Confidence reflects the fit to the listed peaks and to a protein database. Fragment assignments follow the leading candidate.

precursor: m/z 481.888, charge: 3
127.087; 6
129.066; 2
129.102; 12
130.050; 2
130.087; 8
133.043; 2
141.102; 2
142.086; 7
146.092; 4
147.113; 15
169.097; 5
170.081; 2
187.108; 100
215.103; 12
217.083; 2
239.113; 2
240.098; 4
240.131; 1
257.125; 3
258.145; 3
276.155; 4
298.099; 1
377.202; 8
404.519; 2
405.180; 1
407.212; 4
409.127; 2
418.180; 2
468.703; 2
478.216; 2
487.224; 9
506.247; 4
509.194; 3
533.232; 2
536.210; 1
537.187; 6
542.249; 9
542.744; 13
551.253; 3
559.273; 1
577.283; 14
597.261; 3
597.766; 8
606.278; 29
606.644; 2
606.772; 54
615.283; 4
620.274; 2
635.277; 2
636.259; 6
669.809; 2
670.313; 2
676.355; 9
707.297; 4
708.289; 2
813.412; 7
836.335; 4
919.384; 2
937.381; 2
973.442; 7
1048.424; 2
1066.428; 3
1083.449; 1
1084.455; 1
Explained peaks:
129.102  y(1)-H2O
130.087  y(1)-NH3
133.043  immonium C(cam)
147.113  y(1)
187.108  a(2)
215.103  b(2)
257.125  int. QQ
258.145  y(2)-H2O
276.155  y(2)
298.099  int. C(+57.02)H
377.202  y(3)
407.212  y(7)++
478.216  y(8)-H2O++
487.224  y(8)++
506.247  y(4)
542.249  y(9)-H2O++
542.744  y(9)-NH3++
551.253  y(9)++
559.273  y(5)-H2O
577.283  y(5)
606.278  y(10)-H2O++
606.772  y(10)-NH3++
615.283  y(10)++
676.355  y(6)
813.412  y(7)
973.442  y(8)
Sequence: DVQQC(+57.02)HVAETEK
Confidence: 0.99
Could also be: none found
PTMs: carbamidomethylation on C5; Calculated monoisotopic mass: 1442.6460 Da; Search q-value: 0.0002; Protein match: 2,3-bisphosphoglycerate-independent phosphoglycerate mutase (AO090005001300, Q2UQD0); Protein's organism: Aspergillus oryzae

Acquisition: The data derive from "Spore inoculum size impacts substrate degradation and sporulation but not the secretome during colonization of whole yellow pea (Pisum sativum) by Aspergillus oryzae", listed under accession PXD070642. Species in the dataset: Lathyrus oleraceus and Aspergillus oryzae RIB40. Experimental condition: material: aqueous extract of colonized pea; time: 7 days; medium: whole yellow pea (solid-state fermentation). Protease: trypsin. The experiment used Orbitrap Exploris 480 as its mass spectrometer.